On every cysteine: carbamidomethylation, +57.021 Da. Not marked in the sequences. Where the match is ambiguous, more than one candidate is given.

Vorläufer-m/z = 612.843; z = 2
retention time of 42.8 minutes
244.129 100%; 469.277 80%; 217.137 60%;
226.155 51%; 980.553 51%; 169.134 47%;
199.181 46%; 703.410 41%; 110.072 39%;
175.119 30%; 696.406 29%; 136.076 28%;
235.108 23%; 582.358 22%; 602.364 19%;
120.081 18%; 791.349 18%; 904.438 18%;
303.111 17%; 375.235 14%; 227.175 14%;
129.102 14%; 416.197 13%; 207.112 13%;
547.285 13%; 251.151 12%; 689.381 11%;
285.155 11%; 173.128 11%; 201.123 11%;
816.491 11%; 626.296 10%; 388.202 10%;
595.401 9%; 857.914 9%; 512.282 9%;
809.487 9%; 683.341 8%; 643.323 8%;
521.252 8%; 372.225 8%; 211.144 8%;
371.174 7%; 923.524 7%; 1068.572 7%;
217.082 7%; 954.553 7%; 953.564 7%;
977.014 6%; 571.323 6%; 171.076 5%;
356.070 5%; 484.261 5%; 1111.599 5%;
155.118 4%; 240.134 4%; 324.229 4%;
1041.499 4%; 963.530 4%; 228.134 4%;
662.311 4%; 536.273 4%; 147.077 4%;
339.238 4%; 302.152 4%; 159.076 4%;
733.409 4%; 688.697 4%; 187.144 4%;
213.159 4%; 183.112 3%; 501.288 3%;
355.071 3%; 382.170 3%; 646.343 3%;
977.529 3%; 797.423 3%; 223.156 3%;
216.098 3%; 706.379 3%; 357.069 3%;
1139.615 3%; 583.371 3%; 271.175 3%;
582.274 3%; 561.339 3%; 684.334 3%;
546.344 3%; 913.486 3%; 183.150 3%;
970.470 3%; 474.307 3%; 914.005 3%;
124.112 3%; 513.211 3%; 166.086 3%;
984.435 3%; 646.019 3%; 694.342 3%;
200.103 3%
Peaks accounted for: 147.077 = y1 +Q, 244.129 = y2 +P, 372.225 = y3 +K, 469.277 = y4 +P, 582.358 = y5 +L, 696.406 = y6 +N, 809.487 = y7 +L, 923.524 = y8 +N, 980.553 = y9 +G, 1111.599 = y10 +M, 302.152 = b3 +IMG, 416.197 = b4 +N, 643.323 = b6 +LN, 626.296 = b6-NH3, 217.137 = a2, 388.202 = a4, 285.155 = int GNL, 303.111 = int MGN, 339.238 = int LPK
Best candidate: IMGNLNLPKPQ
How sure: 99%
Chemical formula: C54H93N15O15S | Calculated mass: 1223.6696 Da | Bonds covered: 10 of 10 | Source protein: Persulfide dioxygenase ETHE1, mitochondrial (ETHE1, O95571) | Position in protein: 225-235 | Neutral mass: 1223.671 Da

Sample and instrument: Source species: Homo sapiens. Method used for fragmentation: HCD.